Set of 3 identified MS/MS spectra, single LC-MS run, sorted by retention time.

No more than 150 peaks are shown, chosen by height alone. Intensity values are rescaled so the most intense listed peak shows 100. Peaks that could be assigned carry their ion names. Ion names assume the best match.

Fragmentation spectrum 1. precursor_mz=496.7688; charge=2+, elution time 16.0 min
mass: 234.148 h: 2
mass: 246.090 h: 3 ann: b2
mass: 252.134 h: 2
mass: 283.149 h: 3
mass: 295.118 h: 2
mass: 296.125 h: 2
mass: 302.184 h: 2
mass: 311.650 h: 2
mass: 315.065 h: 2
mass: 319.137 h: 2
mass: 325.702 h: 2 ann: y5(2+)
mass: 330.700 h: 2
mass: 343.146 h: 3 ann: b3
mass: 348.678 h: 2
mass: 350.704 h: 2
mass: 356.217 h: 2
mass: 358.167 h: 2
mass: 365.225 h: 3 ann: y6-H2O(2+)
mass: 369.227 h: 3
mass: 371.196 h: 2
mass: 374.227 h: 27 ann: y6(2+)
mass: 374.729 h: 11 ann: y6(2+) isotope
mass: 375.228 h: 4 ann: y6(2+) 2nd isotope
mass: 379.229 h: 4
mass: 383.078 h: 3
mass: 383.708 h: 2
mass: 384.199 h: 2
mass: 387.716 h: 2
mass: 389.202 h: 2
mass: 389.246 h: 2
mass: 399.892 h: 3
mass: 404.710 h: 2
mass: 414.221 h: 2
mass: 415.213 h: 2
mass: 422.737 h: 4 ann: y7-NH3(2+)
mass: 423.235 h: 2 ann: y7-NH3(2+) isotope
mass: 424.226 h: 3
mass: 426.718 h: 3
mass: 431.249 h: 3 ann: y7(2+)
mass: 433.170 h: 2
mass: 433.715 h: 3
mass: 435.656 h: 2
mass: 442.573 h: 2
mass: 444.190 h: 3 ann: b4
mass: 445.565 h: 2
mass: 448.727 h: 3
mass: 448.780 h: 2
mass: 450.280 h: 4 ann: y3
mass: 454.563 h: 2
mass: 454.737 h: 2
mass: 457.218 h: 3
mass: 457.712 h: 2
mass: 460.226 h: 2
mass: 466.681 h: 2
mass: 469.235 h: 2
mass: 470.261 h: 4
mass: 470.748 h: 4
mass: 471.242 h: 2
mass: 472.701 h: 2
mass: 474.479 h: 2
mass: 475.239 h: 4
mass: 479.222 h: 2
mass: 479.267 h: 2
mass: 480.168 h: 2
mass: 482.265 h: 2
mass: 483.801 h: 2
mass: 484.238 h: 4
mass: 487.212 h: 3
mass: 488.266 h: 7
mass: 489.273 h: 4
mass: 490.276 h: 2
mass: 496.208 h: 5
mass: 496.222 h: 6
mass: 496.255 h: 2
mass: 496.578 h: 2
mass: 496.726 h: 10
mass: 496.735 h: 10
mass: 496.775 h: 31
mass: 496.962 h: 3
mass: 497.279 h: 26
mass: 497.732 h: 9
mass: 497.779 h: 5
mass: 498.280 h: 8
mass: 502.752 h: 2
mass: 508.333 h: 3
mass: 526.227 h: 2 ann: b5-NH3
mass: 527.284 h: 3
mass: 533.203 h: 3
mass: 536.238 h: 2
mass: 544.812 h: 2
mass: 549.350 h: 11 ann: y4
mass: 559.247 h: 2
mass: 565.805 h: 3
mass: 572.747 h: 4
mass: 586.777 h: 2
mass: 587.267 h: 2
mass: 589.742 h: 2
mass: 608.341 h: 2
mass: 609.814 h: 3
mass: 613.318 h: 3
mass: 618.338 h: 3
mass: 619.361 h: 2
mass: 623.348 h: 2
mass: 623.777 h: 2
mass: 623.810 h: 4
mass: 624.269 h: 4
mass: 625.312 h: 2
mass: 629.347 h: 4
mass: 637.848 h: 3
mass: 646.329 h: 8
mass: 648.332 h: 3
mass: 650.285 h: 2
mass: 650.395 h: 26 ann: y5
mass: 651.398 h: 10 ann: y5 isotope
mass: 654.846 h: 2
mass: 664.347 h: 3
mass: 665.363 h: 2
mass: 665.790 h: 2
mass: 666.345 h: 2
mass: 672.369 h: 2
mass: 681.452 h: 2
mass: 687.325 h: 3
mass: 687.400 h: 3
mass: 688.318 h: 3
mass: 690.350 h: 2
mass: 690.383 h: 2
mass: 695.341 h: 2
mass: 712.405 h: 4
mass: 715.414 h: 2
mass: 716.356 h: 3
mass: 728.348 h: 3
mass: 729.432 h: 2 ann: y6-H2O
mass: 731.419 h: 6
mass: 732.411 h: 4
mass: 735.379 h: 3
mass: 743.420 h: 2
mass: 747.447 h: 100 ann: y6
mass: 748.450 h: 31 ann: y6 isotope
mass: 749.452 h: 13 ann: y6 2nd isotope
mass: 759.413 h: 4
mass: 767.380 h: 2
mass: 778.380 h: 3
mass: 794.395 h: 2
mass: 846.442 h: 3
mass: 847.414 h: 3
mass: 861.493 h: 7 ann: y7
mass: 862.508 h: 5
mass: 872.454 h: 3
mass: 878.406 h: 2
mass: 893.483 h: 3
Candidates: {"MNPTVFKR": "95%"}
Modified residues: none | Matched intensity: 39% | Order taken from the database: F6-R8

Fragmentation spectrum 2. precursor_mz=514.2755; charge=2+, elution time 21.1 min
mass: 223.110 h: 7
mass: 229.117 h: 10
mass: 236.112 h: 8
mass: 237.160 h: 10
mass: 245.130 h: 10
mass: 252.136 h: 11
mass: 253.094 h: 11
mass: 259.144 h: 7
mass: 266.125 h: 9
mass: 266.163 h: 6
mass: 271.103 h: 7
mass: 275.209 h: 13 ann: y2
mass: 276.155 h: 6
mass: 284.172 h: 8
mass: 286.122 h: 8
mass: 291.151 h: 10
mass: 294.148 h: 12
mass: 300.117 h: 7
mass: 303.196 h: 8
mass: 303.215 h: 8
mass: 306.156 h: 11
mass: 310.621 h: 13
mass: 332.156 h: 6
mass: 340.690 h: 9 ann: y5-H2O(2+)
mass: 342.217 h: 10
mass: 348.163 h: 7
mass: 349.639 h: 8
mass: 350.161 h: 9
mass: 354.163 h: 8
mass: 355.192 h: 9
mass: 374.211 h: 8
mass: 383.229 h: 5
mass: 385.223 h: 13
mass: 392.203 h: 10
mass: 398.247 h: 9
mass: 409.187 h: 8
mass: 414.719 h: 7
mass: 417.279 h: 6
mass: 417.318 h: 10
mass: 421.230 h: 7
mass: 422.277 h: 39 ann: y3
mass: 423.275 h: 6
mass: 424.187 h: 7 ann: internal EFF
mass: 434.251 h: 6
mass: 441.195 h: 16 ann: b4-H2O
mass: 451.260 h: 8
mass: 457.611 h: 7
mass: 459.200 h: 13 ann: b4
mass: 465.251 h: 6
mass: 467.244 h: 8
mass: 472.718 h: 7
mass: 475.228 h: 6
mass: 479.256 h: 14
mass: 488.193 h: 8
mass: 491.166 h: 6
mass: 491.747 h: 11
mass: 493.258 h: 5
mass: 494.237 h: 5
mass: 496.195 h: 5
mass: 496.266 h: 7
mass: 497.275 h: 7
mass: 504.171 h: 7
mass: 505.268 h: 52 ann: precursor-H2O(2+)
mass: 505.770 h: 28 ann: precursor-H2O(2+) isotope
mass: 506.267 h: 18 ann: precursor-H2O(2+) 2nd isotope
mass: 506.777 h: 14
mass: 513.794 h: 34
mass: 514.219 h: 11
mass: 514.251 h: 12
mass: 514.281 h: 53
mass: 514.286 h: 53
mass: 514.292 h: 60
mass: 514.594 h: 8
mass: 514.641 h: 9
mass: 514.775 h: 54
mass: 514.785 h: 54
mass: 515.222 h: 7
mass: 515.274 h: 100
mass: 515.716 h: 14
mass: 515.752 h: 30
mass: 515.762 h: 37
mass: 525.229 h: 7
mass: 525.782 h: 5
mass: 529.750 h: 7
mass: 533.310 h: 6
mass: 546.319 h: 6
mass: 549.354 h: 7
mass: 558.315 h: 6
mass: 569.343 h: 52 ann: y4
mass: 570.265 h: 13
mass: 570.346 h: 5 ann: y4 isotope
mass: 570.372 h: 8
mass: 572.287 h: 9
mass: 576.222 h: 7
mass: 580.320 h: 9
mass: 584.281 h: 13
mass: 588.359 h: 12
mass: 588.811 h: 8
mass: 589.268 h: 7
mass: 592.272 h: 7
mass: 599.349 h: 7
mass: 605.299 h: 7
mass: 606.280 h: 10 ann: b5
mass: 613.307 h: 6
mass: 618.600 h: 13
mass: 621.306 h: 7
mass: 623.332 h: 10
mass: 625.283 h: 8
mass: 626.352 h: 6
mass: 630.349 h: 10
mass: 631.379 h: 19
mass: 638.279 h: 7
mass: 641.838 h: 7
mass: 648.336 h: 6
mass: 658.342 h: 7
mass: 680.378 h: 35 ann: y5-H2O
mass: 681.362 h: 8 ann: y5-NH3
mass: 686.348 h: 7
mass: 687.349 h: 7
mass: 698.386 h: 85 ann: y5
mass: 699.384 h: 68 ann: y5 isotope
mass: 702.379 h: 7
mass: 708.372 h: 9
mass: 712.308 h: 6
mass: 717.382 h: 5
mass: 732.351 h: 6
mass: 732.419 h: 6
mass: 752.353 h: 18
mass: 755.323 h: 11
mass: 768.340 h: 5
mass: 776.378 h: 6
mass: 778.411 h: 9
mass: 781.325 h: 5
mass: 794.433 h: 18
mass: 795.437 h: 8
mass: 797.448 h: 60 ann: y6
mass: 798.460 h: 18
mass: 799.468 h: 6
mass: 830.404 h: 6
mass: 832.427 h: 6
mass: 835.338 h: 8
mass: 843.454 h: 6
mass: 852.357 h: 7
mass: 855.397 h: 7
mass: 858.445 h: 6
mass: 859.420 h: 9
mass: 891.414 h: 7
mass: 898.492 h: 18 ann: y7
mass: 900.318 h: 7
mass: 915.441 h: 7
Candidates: {"ETVEFFKK": "99%"}
Modified residues: none | Matched intensity: 26% | Order taken from the database: none

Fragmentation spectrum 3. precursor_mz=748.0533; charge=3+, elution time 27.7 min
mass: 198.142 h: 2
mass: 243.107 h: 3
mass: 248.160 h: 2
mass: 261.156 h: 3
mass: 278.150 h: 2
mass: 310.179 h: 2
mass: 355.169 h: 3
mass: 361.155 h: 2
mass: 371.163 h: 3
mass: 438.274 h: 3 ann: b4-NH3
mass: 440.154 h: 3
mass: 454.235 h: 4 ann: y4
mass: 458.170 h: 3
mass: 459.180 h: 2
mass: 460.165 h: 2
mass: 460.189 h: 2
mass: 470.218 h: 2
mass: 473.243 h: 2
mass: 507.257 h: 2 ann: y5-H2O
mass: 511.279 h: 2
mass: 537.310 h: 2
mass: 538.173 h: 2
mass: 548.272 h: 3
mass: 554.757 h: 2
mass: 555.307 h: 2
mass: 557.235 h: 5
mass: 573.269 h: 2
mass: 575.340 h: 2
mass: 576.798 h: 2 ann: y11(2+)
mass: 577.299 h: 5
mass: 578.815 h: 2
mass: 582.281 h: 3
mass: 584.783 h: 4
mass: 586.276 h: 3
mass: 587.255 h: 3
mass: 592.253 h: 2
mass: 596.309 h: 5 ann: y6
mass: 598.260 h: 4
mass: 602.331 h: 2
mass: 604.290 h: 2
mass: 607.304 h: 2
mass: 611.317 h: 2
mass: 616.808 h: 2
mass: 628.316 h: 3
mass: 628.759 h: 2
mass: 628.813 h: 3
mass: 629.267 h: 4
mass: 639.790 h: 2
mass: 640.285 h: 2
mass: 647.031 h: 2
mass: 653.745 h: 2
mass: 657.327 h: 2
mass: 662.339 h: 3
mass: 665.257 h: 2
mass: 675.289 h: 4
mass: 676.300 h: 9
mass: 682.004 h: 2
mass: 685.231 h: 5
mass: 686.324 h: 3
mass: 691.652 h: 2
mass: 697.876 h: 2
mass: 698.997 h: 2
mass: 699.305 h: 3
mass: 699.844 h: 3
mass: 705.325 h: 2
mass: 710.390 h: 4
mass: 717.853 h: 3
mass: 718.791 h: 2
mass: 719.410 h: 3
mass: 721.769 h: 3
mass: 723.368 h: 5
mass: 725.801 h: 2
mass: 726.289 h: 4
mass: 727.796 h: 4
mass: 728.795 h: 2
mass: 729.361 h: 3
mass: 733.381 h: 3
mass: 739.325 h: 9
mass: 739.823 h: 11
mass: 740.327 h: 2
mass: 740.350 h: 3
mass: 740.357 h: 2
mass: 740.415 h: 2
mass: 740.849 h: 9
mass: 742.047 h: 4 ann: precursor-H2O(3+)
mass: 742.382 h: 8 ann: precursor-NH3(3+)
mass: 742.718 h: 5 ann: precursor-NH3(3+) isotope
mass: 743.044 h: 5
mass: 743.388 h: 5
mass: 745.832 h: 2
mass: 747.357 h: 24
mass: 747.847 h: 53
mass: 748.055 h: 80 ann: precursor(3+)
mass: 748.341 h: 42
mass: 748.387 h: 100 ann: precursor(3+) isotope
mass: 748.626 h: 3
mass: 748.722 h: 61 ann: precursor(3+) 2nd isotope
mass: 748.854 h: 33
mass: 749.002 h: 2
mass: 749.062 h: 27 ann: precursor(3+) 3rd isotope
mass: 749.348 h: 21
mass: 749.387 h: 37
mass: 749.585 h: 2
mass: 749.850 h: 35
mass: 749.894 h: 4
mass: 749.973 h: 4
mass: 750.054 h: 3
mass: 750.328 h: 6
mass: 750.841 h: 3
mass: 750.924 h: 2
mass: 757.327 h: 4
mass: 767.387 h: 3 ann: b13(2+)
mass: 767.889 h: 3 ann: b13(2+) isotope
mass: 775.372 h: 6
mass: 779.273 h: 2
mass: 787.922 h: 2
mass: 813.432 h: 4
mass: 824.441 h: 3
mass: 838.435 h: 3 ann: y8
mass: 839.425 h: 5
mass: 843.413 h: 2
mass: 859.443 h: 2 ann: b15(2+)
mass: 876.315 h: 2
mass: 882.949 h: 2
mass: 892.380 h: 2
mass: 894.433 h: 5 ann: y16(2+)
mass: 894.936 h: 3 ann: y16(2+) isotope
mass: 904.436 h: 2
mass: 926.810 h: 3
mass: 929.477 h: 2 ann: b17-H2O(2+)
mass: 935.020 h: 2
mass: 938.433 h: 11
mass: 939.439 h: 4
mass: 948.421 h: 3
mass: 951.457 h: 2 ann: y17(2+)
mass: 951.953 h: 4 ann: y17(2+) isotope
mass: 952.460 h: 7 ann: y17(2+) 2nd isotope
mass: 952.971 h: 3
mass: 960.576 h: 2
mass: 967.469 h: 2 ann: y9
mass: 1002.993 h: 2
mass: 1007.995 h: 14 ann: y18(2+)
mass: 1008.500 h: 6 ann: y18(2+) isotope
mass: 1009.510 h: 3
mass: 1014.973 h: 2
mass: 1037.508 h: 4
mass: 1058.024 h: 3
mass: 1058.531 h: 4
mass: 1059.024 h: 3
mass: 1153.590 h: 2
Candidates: {"KVINYITEEGKEEIAASYGK": "90%"}
Modified residues: none | Matched intensity: 37% | Order taken from the database: K1-V2, Y5-E9, G10-K11, S17-K20

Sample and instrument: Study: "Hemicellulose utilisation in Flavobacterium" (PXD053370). The material is from Flavobacterium sp. F52. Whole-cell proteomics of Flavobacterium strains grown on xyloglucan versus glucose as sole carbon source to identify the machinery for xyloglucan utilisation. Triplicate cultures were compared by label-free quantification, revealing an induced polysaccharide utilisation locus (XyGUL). Sample details: strain: DSM2064 (UW101); material: whole cells; medium: minimal A medium with xyloglucan. Digest: trypsin. The instrument in this experiment was Orbitrap Fusion.